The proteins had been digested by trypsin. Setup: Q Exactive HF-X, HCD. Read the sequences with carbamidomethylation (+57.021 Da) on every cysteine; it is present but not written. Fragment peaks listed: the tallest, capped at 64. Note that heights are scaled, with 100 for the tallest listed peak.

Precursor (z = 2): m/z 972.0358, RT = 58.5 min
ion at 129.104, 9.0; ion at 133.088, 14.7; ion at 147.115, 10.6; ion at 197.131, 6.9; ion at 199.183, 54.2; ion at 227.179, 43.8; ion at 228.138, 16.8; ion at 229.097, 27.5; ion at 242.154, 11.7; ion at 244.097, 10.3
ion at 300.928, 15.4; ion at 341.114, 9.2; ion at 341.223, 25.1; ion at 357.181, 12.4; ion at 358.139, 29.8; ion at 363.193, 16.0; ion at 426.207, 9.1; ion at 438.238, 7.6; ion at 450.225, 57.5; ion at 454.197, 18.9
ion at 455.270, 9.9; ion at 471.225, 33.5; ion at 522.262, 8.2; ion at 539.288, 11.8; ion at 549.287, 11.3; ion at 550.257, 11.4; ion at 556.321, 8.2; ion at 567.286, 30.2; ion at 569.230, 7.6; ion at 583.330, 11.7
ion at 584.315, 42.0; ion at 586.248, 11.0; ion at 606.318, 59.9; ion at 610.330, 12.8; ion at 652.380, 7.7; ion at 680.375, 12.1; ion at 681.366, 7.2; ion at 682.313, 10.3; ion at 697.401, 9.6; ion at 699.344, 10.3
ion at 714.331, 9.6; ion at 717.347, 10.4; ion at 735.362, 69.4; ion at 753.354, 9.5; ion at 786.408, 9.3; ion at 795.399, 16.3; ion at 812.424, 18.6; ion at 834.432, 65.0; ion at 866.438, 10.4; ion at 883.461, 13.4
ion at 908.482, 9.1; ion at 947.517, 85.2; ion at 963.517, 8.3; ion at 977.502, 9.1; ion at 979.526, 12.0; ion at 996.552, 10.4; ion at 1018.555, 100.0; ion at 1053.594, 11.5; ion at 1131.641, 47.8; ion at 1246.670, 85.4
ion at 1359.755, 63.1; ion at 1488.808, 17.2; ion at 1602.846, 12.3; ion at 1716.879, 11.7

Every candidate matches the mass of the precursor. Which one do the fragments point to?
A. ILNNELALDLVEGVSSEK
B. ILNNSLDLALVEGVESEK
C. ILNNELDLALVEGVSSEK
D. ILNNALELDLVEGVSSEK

The answer is ILNNELDLALVEGVSSEK, option C. Matched b and y fragment ions: 19 for A, 7 for B, 21 for C and 14 for D.

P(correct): 99%
Interpreted peaks: 129.104 [y1-H2O] | 147.115 [y1] | 199.183 [a2] | 227.179 [b2] | 228.138 [LN internal] | 229.097 [NN internal] | 244.097 [NE internal] | 341.223 [b3] | 357.181 [NEL internal] | 358.139 [NNE internal] | 363.193 [y3] | 438.238 [b4-NH3] | 450.225 [y4] | 455.270 [b4] | 471.225 [LNNE internal] | 556.321 [a5] | 567.286 [b5-NH3] | 584.315 [b5] | 606.318 [y6] | 680.375 [y13++] | 697.401 [b6] | 717.347 [y7-H2O] | 735.362 [y7] | 795.399 [b7-NH3] | 812.424 [b7] | 834.432 [y8] | 908.482 [b8-NH3] | 947.517 [y9] | 963.517 [prec-NH3++] | 979.526 [b9-NH3] | 996.552 [b9] | 1018.555 [y10] | 1131.641 [y11] | 1246.670 [y12] | 1359.755 [y13] | 1488.808 [y14] | 1602.846 [y15] | 1716.879 [y16]